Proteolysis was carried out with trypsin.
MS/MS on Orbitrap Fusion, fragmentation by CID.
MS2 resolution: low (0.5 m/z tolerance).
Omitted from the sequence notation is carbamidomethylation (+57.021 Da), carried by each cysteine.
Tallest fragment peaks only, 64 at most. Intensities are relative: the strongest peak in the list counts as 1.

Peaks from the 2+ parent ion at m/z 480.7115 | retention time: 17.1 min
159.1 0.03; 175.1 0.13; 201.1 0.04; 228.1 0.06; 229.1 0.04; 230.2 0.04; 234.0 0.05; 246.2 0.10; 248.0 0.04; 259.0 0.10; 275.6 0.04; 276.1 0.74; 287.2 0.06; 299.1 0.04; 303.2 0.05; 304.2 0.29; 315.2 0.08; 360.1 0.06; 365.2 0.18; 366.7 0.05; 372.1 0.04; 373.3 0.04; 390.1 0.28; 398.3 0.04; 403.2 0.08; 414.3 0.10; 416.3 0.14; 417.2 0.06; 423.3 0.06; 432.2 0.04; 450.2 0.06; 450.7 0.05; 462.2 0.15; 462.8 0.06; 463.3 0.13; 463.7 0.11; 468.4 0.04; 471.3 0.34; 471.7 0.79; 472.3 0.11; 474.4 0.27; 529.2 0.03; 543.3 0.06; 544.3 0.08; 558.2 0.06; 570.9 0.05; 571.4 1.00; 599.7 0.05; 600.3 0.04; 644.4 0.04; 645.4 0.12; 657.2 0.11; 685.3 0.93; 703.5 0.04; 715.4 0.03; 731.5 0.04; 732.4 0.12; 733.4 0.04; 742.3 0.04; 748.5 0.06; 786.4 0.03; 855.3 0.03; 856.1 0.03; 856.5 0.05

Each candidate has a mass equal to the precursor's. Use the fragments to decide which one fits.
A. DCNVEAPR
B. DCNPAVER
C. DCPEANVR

Result: B, DCNPAVER. In terms of matched b and y ions, the counts are 8 for A, 12 for B and 7 for C.

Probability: 99%
Fragment assignments: y1 (175.1), y2 (304.2), y3 (403.2), y4 (474.4), y5 (571.4), y6 (685.3), b2 (276.1), b3 (390.1), b5 (558.2), b6 (657.2), b7 (786.4), y2-NH3 (287.2), y7-H2O^2 (414.3), b2-NH3 (259.0), b3-H2O (372.1), a2 (248.0), precursor-H2O^2 (471.7)